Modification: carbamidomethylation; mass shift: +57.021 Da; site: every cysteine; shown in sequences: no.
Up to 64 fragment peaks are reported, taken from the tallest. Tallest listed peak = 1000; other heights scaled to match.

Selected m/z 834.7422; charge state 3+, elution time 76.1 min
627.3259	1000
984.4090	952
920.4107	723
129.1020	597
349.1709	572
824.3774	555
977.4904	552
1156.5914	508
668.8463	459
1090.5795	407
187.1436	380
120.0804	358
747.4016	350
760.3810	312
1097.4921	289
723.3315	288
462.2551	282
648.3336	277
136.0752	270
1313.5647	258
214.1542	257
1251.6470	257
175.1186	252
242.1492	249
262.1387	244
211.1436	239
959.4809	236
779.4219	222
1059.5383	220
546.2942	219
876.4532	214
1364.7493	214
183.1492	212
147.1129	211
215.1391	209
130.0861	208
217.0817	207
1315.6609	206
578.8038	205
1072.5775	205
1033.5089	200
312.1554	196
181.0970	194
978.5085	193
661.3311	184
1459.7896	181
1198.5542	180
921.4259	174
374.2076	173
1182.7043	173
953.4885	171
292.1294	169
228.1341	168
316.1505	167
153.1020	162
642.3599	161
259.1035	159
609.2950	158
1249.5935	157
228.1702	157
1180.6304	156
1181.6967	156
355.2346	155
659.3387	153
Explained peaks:
y1 147.1129
y2 262.1387
y3 349.1709
y4 462.2551
y5 609.2950
y6 723.3315
y7 824.3774
y8 984.4090
y9 1097.4921
y11 1313.5647
b2 228.1702
b5 648.3336
b6 747.4016
b6^2 374.2076
b7 876.4532
b8 977.4904
b9 1090.5795
y1-H2O 129.1020
y1-NH3 130.0861
y6-CH4SO 659.3387
y7-CH4SO 760.3810
y8-CH4SO 920.4107
b2-NH3 211.1436
b8-H2O 959.4809
internal TI-CO 187.1436
internal TI 215.1391
internal DT 217.0817
internal QV 228.1341
internal YQ 292.1294
internal VDT 316.1505
imm. Y 136.0752
ID: VKEYQVETIVDTLCTNM(ox)LSDK
Confidence in the match: very high
PTMs: oxidation on M17; Intensity explained: 56%; Bond coverage: 16 of 20; From protein: Cullin-associated NEDD8-dissociated protein 1 (CAND1, Q86VP6); Location: 79-99; Species: Homo sapiens; Neutral mass: 2501.205 Da

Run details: Organism(s): Homo sapiens. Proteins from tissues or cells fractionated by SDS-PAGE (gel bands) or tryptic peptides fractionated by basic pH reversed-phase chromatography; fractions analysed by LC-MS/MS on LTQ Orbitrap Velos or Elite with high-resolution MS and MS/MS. Conditions of this sample: clinical group: histologically normal; time: adult; material: CD8+ T cells; extract: SDS-PAGE gel protein fractionation; method: gel fractionation, LTQ Orbitrap Elite; fraction: 07. Digestion of the proteins employed trypsin. The fragmentation method was HCD.